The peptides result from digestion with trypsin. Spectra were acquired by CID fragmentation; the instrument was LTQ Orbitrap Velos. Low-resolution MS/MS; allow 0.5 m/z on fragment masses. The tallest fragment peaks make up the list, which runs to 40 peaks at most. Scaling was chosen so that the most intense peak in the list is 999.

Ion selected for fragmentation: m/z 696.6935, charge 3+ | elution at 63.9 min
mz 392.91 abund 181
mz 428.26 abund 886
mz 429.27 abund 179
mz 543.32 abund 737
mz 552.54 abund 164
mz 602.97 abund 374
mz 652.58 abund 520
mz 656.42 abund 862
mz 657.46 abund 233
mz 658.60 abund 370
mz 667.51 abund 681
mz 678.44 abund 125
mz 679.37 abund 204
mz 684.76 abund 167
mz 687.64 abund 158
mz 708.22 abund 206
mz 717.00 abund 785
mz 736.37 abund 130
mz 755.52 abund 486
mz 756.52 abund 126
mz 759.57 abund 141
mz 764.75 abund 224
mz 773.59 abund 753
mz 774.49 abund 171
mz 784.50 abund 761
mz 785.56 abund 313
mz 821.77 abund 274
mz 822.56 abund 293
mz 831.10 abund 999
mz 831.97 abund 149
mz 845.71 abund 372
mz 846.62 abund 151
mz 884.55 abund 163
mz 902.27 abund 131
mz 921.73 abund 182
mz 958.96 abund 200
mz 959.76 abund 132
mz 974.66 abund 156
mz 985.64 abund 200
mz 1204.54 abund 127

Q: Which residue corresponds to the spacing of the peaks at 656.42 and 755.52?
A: The separation is 99.10, consistent with valine (V) at residue mass 99.07.

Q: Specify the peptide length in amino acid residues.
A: Residues: 18.

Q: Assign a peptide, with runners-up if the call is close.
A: VFGKWENIETEVLDPGVR (99%)

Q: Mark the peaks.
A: 428.26 = y4; 543.32 = y5; 656.42 = y6; 755.52 = y7; 884.55 = y8; 985.64 = y9; 736.37 = y13²⁺; 921.73 = y16²⁺; 974.66 = b8; 552.54 = b9²⁺; 1204.54 = b10; 602.97 = b10²⁺; 667.51 = b11²⁺; 717.00 = b12²⁺; 773.59 = b13²⁺; 831.10 = b14²⁺; 658.60 = b11-H2O²⁺; 429.27 = y4 isotope; 657.46 = y6 isotope; 756.52 = y7 isotope

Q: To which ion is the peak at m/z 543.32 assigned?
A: The ion at m/z 543.32 is y5, corresponding to the last 5 residues (DPGVR), charge 1+.

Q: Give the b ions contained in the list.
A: b8, b9, b10, b11, b12, b13 and b14.

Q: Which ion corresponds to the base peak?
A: Identity of m/z 831.10: b14²⁺ - the first 14 residues (VFGKWENIETEVLD), charge 2+.

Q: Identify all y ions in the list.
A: y4, y5, y6, y7, y8, y9, y13 and y16.